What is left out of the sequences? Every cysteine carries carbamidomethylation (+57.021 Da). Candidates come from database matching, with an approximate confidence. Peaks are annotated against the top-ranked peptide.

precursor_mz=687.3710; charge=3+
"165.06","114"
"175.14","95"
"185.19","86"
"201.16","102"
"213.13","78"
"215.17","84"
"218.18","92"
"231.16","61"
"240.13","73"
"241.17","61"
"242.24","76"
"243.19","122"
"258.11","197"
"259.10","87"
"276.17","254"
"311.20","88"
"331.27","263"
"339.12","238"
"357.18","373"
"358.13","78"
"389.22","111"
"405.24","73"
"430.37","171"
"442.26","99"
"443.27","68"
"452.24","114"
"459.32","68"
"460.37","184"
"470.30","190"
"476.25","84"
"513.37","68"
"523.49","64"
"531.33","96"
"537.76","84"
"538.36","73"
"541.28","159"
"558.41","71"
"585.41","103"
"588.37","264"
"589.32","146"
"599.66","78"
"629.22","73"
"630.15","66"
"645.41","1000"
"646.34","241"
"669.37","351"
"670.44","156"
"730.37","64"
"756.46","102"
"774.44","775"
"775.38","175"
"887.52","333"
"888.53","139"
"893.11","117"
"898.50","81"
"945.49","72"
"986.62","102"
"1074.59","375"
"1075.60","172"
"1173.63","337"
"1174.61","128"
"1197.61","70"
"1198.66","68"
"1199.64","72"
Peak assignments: y1+ 175.14, y3+ 389.22, y4+ 460.37, y5+ 531.33, y6+ 588.37, y7+ 645.41, y8+ 774.44, y9+ 887.52, y10+ 986.62, y11++ 558.41, y17++ 893.11, b2+ 276.17, b3+ 405.24, b4+ 476.25, b8+ 945.49, b9+ 1074.59, b9++ 537.76, b10+ 1173.63, y4-H2O+ 442.26, y5-H2O+ 513.37, b2-H2O+ 258.11, b4-NH3+ 459.32, y8-H2O+ or b14-H2O++ 756.46, y7+ isotope 646.34, y8+ isotope 775.38, y9+ isotope 888.53, b9+ isotope 1075.60, b10+ isotope 1174.61
Sequence: FQEALKDLEVLEGGAATLR
Certainty: 99%
Other possibilities: n/a
Formula: C91H150N24O30; Calculated mass: 2059.0950 Da; Matched intensity: 58%; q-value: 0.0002; Order not shown by the fragments: F1-Q2, L5-L8, T17-L18

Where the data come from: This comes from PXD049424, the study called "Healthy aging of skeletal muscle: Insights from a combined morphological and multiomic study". Sample from Homo sapiens. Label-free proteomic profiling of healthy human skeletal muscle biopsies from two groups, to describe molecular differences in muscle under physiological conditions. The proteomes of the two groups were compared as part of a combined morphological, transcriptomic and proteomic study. Sample conditions: material: skeletal muscle biopsy; clinical group: healthy (no neuromuscular disorder); extract: whole tissue protein lysate, tryptic digest. Peptides were generated by digestion with trypsin. Run on Orbitrap Fusion Lumos, fragmented with HCD. Low-resolution MS/MS; allow 0.5 m/z on fragment masses.